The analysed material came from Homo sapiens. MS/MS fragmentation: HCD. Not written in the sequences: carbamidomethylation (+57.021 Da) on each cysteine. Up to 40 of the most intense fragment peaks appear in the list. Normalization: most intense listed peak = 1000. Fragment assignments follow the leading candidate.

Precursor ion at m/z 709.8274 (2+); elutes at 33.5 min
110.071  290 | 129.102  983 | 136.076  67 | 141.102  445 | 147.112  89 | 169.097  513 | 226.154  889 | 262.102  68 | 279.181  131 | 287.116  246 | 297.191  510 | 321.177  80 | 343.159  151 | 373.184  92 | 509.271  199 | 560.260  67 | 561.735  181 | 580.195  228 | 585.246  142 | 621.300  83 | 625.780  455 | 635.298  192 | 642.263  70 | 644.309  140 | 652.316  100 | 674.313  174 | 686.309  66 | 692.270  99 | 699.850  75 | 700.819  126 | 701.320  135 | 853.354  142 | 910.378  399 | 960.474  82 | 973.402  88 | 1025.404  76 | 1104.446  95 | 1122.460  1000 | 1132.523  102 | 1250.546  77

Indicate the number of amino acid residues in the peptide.
Residues: 16.

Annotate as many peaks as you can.
y2 287.116, y6 585.246, y7 642.263, y10 853.354, y11 910.378, y12 1025.404, y13 1122.460, y13 2+ 561.735, y14 1250.546, y14 2+ 625.780, y15 2+ 674.313, b2 169.097, b3 297.191, b5 509.271, b14 1132.523, b15 2+ 635.298, y13-H2O 1104.446, b3-H2O 279.181, a2 141.102, precursor-H2O 2+ 700.819, precursor-NH3 2+ 701.320, internal PK 226.154, Imm-H 110.071

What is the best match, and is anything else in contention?
#1 APKPDGPGGGPGGSHM	99%

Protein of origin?
RNA-binding protein FUS (FUS, P35637), residues 449 to 464.

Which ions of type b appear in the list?
b2, b3, b5, b14 and b15.

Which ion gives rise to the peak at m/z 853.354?
The peak at m/z 853.354 comes from y10, that is, the last 10 residues (PGGGPGGSHM), charge 1+.

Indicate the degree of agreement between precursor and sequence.
Theoretical m/z = 709.8277, thus error = -0.4 ppm.